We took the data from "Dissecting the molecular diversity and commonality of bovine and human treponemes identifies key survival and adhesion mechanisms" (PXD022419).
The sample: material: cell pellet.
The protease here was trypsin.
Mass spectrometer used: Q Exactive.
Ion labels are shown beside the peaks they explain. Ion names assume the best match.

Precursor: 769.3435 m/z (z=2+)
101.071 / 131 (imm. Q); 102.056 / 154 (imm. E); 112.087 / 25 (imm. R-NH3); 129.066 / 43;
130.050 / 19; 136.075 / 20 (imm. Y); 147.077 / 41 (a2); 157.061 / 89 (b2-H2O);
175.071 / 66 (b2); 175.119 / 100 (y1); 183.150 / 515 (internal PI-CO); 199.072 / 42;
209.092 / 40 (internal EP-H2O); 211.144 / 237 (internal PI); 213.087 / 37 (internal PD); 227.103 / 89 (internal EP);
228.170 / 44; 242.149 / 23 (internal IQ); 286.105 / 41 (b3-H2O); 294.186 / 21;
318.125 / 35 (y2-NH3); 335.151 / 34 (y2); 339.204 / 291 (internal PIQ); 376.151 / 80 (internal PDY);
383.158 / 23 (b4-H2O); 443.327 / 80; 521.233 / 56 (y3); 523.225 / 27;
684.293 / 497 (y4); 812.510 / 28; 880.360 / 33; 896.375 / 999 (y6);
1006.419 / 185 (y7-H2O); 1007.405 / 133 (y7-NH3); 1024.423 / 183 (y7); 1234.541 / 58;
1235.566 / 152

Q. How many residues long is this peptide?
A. 12 residues long.

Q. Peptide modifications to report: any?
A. Yes: carbamidomethylation on C11.

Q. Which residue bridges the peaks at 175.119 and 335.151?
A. gap=160.032; residue=cysteine (C) with carbamidomethylation; residue mass=160.031

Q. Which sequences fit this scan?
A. SSEPIQPDYWC(+57.02)R (confident)

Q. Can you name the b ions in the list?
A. b2.